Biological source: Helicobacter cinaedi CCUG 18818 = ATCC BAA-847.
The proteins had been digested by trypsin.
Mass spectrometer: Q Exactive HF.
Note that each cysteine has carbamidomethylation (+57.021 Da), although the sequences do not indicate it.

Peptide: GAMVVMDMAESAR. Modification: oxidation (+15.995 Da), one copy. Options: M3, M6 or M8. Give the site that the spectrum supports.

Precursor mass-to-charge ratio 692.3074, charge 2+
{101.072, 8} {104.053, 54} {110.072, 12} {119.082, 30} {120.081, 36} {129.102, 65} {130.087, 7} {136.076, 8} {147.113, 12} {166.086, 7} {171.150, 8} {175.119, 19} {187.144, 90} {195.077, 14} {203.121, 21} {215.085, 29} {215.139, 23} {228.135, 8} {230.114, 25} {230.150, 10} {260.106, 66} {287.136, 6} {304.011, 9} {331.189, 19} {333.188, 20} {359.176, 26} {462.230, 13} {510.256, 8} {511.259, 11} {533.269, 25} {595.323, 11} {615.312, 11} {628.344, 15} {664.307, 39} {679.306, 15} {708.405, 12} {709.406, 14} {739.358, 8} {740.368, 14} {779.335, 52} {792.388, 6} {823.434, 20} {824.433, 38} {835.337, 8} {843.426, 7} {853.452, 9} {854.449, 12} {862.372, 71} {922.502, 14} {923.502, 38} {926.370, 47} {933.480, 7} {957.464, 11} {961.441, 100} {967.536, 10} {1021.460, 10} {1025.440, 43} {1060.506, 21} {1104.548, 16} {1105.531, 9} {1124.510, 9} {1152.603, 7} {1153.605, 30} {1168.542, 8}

There is a fit between y6 at 664.307 and y7 at 779.335 and M6, and none between y6 at 664.307 and y7 at 779.335 and M8. Placement on M6 fits b3 at 260.106, y8 at 926.370 and y9 at 1025.440; placement on M3 does not. It sits on M6: GAMVVM(+15.99)DMAESAR.

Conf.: secure, 99%
Fragment matches:
* 961.441 = y9-CH4SO
* 862.372 = y8-CH4SO
* 260.106 = b3
* 104.053 = imm. M
* 779.335 = y7
* 926.370 = y8
* 1025.440 = y9
* 664.307 = y6
* 359.176 = b4
* 533.269 = y5
* 1060.506 = y10-CH4SO
* 333.188 = y3
* 175.119 = y1
* 462.230 = y4
* 1124.510 = y10
* 101.072 = a2